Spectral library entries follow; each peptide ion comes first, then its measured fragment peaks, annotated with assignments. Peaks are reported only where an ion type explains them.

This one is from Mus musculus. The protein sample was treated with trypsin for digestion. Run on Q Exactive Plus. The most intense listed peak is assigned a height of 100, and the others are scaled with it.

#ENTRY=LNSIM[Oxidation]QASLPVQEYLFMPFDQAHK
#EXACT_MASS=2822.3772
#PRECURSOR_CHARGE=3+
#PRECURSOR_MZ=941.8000
#mz | relative abundance | Ion
842.414 | 100.0 | y7+
1120.522 | 48.7 | y9+
973.454 | 35.1 | y8+
454.228 | 28.9 | internal PVQE
325.186 | 27.0 | internal PVQ
1233.606 | 22.0 | y10+
956.482 | 18.7 | b9-H2O+
258.108 | 17.2 | internal QE
297.155 | 15.5 | b3-H2O+
483.266 | 12.8 | y4+
1396.670 | 12.2 | y11+
228.134 | 11.8 | b2+
1849.900 | 11.4 | y15+
315.165 | 11.2 | b3+
617.292 | 10.9 | internal PVQEY
284.172 | 10.7 | y2+
1525.713 | 10.1 | y12+
696.309 | 9.4 | internal PFDQAH
421.710 | 9.4 | y7++
347.137 | 9.0 | internal M[Oxidation]QA
598.294 | 8.7 | y5+
730.378 | 8.4 | internal PVQEYL
824.404 | 8.2 | y7-H2O+
276.101 | 7.4 | internal M[Oxidation]Q
774.379 | 6.7 | b7+
559.249 | 6.7 | internal PFDQA
421.171 | 6.4 | internal QEY
266.161 | 6.4 | y2-H2O+
861.405 | 6.2 | b8+
355.207 | 5.8 | y3+
1170.616 | 5.6 | b11+
197.128 | 5.6 | internal PV
925.447 | 5.5 | y15++
757.354 | 5.4 | b7-NH3+
745.361 | 5.1 | y6+
955.441 | 5.0 | y8-H2O+
1636.756 | 4.8 | y13-NH3+
360.154 | 4.6 | internal PFD
410.242 | 4.6 | b4-H2O+
240.097 | 4.4 | internal QE-H2O
703.348 | 4.3 | b6+
575.280 | 3.8 | b5+
466.241 | 3.4 | y4-NH3+
1152.607 | 3.2 | b11-H2O+
277.154 | 3.1 | internal YL
1102.516 | 3.0 | y9-H2O+
230.113 | 3.0 | internal QE-CO
488.216 | 3.0 | internal PFDQ
261.159 | 2.9 | internal LF
460.221 | 2.8 | internal IM[Oxidation]QA
1153.595 | 2.8 | b11-NH3+
487.233 | 2.6 | y8++
1653.778 | 2.5 | y13+
756.365 | 2.4 | b7-H2O+
1507.703 | 2.4 | y12-H2O+
534.257 | 2.4 | internal QEYL
209.103 | 2.4 | internal AH
557.276 | 2.3 | b5-H2O+
Confidence in the match: confident, 99%